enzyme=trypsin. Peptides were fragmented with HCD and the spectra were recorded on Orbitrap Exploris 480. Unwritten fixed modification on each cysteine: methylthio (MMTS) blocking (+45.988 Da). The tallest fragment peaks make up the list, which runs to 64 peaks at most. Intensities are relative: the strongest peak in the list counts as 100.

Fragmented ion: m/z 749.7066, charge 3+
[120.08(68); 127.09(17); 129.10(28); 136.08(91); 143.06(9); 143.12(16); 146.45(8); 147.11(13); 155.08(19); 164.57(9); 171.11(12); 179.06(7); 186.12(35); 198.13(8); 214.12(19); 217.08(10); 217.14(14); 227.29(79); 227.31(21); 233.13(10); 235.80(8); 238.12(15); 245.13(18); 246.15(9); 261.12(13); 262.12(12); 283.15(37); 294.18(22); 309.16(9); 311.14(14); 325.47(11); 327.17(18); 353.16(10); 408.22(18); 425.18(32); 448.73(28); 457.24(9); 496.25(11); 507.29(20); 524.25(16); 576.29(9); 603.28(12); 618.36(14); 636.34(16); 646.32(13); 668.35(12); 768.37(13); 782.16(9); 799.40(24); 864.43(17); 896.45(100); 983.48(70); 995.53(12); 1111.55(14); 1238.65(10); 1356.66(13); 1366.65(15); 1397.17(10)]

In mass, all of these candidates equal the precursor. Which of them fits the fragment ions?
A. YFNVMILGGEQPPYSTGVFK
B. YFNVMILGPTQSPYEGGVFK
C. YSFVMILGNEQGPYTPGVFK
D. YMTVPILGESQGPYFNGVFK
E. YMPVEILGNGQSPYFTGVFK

Answer: B
Matched b and y ions per candidate: 8 for A, 14 for B, 2 for C, 2 for D and 2 for E.

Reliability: 99%
Identified fragments: 147.11 is y1, 294.18 is y2, 507.29 is y5, 636.34 is y6, 799.40 is y7, 896.45 is y8, 448.73 is y8++, 983.48 is y9, 1111.55 is y10, 1366.65 is y13, 311.14 is b2, 425.18 is b3, 524.25 is b4, 768.37 is b6, 129.10 is y1-H2O, 646.32 is y12-H2O++, 864.43 is b7-NH3, 283.15 is a2, 127.09 is int(GP-CO), 143.12 is int(LG-CO), 155.08 is int(GP), 171.11 is int(LG), 186.12 is int(NV-CO), 214.12 is int(NV), 217.14 is int(MI-CO), 233.13 is int(PY-CO), 245.13 is int(MI), 261.12 is int(PY), 262.12 is int(FN), 309.16 is int(PTQ-H2O), 327.17 is int(PTQ), 603.28 is int(PYEGGV), 120.08 is Imm-F, 136.08 is Imm-Y